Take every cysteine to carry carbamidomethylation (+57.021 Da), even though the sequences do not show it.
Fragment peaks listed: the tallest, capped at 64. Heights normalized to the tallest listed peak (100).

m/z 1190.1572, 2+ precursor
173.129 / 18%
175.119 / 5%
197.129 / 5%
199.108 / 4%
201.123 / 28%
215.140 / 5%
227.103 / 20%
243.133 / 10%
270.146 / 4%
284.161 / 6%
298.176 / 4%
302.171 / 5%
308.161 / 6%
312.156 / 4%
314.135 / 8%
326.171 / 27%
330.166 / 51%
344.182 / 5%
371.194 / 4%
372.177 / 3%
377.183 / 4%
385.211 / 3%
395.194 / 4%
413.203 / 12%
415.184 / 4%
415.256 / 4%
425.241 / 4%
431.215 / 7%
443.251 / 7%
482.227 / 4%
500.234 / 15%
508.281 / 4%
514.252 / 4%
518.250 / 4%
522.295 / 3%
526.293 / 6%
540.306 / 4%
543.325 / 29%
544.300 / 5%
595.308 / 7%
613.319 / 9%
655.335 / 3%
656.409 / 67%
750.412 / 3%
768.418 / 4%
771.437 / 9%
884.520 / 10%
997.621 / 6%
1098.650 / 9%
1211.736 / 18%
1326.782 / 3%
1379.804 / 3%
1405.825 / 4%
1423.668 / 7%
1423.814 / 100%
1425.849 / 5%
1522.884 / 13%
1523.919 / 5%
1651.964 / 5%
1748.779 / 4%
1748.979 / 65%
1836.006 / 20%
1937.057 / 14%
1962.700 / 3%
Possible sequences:
* SLEITSPEVPDLTIIDLPGITR (confident, 99%)
Modifications: none; Calculated monoisotopic mass: 2378.2945 Da; Mass error: +2.3 ppm; Matched intensity: 82%; Cleavages seen: 14 of 21; Protein's organism: Homo sapiens; Observed mass: 2378.300 Da
Peak labels: y1+ = 175.12; y5+ = 543.33; y6+ = 656.41; y7+ = 771.44; y8+ = 884.52; y10+ = 1098.65; y11+ = 1211.74; y13+ = 1423.81; y14+ = 1522.88; y16+ = 1748.98; y17+ = 1836.01; y18+ = 1937.06; b2+ = 201.12; b3+ = 330.17; b4+ = 443.25; b5+ = 544.30; b3-H2O+ = 312.16; b4-H2O+ = 425.24; b6-H2O+ = 613.32; a2+ = 173.13; a3+ = 302.17; a4+ = 415.26; int(VP) = 197.13; int(PE-CO) = 199.11; int(IT) = 215.14; int(PE) = 227.10; int(LE) = 243.13; int(PEV-H2O) = 308.16; int(SPE) = 314.14; int(PEV) = 326.17; int(EIT) = 344.18; int(SPEV) = 413.20; int(TSPE) = 415.18; int(EITS) = 431.22; int(PDLTI) = 540.31

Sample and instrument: The sample was taken from Homo sapiens. Experimental condition: clinical group: histologically normal; time: adult; material: monocytes; extract: basic reversed-phase peptide fractionation; method: basic reversed-phase fractionation, LTQ Orbitrap Elite; fraction: 02. Fragmented by HCD.